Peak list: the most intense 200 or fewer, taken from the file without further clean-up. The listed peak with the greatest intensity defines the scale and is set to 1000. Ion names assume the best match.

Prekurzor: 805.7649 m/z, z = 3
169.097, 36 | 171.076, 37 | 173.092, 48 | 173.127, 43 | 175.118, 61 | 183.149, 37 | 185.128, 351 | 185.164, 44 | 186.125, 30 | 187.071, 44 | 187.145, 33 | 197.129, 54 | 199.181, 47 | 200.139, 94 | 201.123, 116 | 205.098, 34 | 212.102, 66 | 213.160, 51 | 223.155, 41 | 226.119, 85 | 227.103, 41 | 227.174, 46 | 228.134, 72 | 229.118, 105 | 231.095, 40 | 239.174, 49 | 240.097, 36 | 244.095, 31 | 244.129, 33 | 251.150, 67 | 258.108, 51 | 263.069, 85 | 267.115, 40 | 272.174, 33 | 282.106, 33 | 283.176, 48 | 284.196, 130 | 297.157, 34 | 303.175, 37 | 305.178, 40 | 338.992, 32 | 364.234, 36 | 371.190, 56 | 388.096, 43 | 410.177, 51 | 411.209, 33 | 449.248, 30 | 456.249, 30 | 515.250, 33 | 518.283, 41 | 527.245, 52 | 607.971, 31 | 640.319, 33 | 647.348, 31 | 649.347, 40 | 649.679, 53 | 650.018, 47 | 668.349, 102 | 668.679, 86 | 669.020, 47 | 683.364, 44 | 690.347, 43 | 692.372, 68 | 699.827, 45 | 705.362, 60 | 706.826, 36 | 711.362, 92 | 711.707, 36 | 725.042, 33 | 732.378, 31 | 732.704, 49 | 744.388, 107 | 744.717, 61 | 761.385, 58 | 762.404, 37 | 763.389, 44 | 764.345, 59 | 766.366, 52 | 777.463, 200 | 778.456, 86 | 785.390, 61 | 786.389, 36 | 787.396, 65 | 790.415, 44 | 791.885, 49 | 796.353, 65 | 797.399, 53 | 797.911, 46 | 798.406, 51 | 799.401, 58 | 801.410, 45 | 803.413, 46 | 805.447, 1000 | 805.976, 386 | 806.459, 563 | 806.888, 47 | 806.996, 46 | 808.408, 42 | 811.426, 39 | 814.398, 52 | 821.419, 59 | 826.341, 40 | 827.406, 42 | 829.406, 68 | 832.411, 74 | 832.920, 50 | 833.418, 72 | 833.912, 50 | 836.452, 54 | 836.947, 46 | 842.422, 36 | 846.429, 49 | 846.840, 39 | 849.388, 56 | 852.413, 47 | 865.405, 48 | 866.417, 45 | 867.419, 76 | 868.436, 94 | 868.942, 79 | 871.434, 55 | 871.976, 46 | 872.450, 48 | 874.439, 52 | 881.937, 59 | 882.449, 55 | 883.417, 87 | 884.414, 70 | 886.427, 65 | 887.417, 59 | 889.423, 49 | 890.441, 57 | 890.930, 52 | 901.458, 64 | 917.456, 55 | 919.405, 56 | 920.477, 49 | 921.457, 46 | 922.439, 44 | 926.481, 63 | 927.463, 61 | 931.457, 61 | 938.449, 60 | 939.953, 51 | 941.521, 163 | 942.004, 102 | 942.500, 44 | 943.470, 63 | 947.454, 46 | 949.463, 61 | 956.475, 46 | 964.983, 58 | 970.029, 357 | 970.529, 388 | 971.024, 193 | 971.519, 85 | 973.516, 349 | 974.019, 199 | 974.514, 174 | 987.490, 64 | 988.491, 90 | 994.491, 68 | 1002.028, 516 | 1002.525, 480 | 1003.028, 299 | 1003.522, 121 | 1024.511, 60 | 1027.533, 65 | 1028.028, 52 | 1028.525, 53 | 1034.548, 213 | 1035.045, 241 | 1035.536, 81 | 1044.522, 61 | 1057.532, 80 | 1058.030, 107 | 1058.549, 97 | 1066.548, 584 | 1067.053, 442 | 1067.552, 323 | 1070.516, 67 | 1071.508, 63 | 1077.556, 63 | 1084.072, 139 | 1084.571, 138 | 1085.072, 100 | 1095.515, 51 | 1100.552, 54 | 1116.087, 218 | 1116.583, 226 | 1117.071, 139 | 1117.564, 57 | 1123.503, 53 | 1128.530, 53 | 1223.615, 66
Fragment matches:
m/z 175.12: y1 +R
m/z 272.17: y2 +P
m/z 811.43: y13^2+
m/z 973.52: y16^2+ +PLN
m/z 1002.03: y17^2+ +G
m/z 1066.55: y18^2+ +E
m/z 1116.09: y19^2+ +V
m/z 744.39: y19^3+
m/z 185.13: b2 +AL
m/z 284.20: b3 +V
m/z 941.52: y16-CH4SO^2+
m/z 970.03: y17-CH4SO^2+
m/z 1034.55: y18-CH4SO^2+
m/z 882.45: b16-H2O^2+
m/z 956.48: b17-NH3^2+
m/z 744.72: y19^3+ isotope
m/z 970.53: y17-CH4SO^2+ isotope
m/z 971.02: y17-CH4SO^2+ 2nd isotope
m/z 971.52: y17-CH4SO^2+ 3rd isotope
m/z 974.02: y16^2+ isotope
m/z 974.51: y16^2+ 2nd isotope
m/z 1002.53: y17^2+ isotope
m/z 1003.03: y17^2+ 2nd isotope
m/z 1003.52: y17^2+ 3rd isotope
m/z 1035.05: y18-CH4SO^2+ isotope
m/z 1067.05: y18^2+ isotope
m/z 1067.55: y18^2+ 2nd isotope
m/z 1116.58: y19^2+ isotope
Ranking:
1. ALVEGPLNNLRESLM[Oxidation]QFSKPR	probable
Modified residues: oxidation on M15
Monoisotopic mass: 2414.2740 Da
Backbone bonds with an ion: 7 of 20
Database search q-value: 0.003
Source protein: Regulator of nonsense transcripts 1 (Upf1, Q9EPU0)
Residues: 903-923
Organism: Mus musculus
Measured neutral mass: 2414.273 Da

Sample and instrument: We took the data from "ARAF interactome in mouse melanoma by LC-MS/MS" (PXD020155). The sample was prepared from Mus musculus. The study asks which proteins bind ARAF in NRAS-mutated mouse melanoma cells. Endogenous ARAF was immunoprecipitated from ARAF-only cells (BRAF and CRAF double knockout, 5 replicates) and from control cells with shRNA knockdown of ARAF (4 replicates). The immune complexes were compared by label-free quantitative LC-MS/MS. The sample: strain: NRAS-mutated mouse melanoma cells; material: cultured melanoma cells; medium: HAM F-12 with 10% fetal bovine serum; extract: anti-ARAF immunoprecipitation, on-bead tryptic digest. The peptides come from proteins digested with trypsin. Acquisition: HCD on Q Exactive HF-X.